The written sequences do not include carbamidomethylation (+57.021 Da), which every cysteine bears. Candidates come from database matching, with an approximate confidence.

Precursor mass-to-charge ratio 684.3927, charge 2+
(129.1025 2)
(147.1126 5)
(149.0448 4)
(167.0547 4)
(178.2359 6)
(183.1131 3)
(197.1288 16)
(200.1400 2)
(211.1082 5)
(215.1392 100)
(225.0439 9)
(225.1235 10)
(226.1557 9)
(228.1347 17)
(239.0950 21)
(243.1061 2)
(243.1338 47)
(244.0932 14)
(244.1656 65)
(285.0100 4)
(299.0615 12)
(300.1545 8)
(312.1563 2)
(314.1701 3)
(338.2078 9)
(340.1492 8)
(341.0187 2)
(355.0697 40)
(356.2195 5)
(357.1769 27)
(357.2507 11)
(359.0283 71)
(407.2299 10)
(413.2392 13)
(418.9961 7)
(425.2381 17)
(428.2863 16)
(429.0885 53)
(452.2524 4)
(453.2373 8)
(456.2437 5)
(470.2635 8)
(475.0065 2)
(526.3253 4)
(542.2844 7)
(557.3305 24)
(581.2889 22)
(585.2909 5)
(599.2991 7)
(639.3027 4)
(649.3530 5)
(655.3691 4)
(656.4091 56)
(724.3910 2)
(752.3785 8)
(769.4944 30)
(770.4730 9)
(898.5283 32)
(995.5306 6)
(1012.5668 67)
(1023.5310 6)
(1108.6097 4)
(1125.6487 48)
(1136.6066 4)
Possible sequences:
#1 EILNEIVEALPK, almost certain, 99%
PTMs: none
Calculated mass: 1366.7708 Da
Precursor mass error: +0.0 ppm
Bonds covered: 10 of 11
Source protein: DnaJ homolog subfamily C member 10 (LOC113497229, A0A7E5VWJ3)
Organism: Trichoplusia ni
Precursor neutral mass: 1366.771 Da
Stretches of unproven order: E1-I2
Explained peaks: 129.1025 y_1-H2O, 147.1126 y_1, 200.1400 LN-CO internal, 215.1392 a_2, 225.1235 b_2-H2O, 226.1557 y_2-H2O, 228.1347 LN internal, 243.1338 b_2, 244.0932 NE internal, 244.1656 y_2, 300.1545 VEA internal, 314.1701 EAL internal, 338.2078 b_3-H2O, 356.2195 b_3, 357.1769 LNE internal, 357.2507 y_3, 413.2392 IVEA internal, 428.2863 y_4, 452.2524 b_4-H2O, 453.2373 b_4-NH3, 456.2437 NEIV internal, 470.2635 b_4, 557.3305 y_5, 581.2889 b_5-H2O, 599.2991 b_5, 656.4091 y_6, 769.4944 y_7, 898.5283 y_8, 995.5306 y_9-NH3, 1012.5668 y_9, 1108.6097 y_10-NH3, 1125.6487 y_10

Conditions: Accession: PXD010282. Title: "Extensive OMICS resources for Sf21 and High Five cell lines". The study covers Spodoptera frugiperda and Trichoplusia ni. The sample: strain: High Five; material: cells; extract: tryptic peptides, high pH reversed-phase prefractionated; method: MaxQuant Andromeda peak list, HCD FTMS. Digestion was done with trypsin. Fragment m/z values are singly charged equivalents where a charge could be assigned, and as recorded otherwise.